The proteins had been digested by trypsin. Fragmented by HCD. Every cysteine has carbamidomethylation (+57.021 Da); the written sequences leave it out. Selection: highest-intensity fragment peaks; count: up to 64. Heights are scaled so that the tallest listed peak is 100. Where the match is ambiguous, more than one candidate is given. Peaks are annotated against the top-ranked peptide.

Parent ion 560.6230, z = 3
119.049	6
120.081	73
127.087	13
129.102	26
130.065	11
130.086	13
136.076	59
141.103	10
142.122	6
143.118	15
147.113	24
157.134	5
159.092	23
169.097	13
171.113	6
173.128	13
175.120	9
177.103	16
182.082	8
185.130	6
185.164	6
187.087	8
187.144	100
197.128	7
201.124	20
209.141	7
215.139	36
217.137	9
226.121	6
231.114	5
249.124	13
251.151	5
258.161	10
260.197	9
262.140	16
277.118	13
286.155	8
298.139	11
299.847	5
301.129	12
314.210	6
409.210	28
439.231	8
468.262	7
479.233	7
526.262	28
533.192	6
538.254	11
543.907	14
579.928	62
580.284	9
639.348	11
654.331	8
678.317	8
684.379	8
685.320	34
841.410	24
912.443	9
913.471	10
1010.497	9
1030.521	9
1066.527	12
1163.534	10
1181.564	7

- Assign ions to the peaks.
  immonium F 120.081; y1-H2O 129.102; y1-NH3 130.086; int PA-CO 141.103; y1 147.113; immonium W 159.092; int PA 169.097; a2 187.144; b2-H2O 197.128; b2 215.139; int GPA 226.121; int FE-CO 249.124; int VW-CO 258.161; y2 262.140; int FE 277.118; int VW 286.155; int WN 301.129; b3 314.210; y3 409.210; y4 538.254; b6-NH3 654.331; y5 685.320; y7 841.410; y8 912.443; y10 1066.527; y11-NH3 1163.534

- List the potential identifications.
  TIVWNGPAGVFEFDK
Assignment confidence: 99%

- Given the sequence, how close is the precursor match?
  theoretical_mz=560.6191; error=+6.9 ppm.

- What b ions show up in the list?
  b2 and b3.